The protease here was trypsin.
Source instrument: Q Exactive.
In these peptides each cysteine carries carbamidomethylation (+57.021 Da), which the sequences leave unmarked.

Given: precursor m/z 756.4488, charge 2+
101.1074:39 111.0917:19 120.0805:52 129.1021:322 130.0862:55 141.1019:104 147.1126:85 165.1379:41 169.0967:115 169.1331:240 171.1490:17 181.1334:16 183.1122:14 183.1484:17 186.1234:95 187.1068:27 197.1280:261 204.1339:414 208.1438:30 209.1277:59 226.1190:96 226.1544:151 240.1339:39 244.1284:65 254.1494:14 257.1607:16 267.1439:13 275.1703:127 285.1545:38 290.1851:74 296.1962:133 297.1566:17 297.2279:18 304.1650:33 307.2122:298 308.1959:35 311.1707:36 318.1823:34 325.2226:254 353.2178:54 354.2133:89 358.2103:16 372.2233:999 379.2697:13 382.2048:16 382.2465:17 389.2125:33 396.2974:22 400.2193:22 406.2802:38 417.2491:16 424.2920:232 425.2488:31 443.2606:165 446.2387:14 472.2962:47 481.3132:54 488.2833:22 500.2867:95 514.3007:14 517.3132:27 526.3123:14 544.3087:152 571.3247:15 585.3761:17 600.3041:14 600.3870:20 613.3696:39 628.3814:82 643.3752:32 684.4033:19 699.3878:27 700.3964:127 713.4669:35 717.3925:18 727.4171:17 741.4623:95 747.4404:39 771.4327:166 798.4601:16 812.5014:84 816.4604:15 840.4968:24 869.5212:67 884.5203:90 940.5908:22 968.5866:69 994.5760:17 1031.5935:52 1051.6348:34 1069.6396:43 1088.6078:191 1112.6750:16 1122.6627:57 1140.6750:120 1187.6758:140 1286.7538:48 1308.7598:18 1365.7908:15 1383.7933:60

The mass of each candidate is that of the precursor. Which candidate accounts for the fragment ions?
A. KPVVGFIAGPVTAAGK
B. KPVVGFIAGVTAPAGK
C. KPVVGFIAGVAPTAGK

B (KPVVGFIAGVTAPAGK). Matched fragment ions of the b and y series: 22 for A, 28 for B and 24 for C.

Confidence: very strong
Peaks accounted for: y1 147.1126, y2 204.1339, y3 275.1703, y4 372.2233, y5 443.2606, y6 544.3087, y7 643.3752, y8 700.3964, y9 771.4327, y10 884.5203, y11 1031.5935, y12 1088.6078, y13 1187.6758, y14 1286.7538, y15 1383.7933, b2 226.1544, b3 325.2226, b4 424.2920, b5 481.3132, b6 628.3814, b7 741.4623, b8 812.5014, b9 869.5212, b10 968.5866, b11 1069.6396, b12 1140.6750, b14 1308.7598, b15 1365.7908, y1-H2O 129.1021, y1-NH3 130.0862, y2-H2O 186.1234, y2-NH3 187.1068, y3-H2O 257.1607, y4-H2O 354.2133, b2-H2O 208.1438, b2-NH3 209.1277, b3-H2O 307.2122, b3-NH3 308.1959, b4-H2O 406.2802, b11-H2O 1051.6348, b11-H2O(2+) 526.3123, b12-H2O 1122.6627, a1 101.1074, a3 297.2279, a4 396.2974, a6 600.3870, a7 713.4669, a10 940.5908, a12 1112.6750, parent-H2O(2+) 747.4404, int. AP-CO 141.1019, int. AP 169.0967, int. PV-CO 169.1331, int. PV 197.1280, int. PAG 226.1190, int. APA 240.1339, int. PVV 296.1962, int. APAG 297.1566, int. VGF 304.1650, int. GFI 318.1823, int. PVVG 353.2178, int. VGFI 417.2491, int. PVVGF 500.2867, int. PVVGFI 613.3696, F immonium 120.0805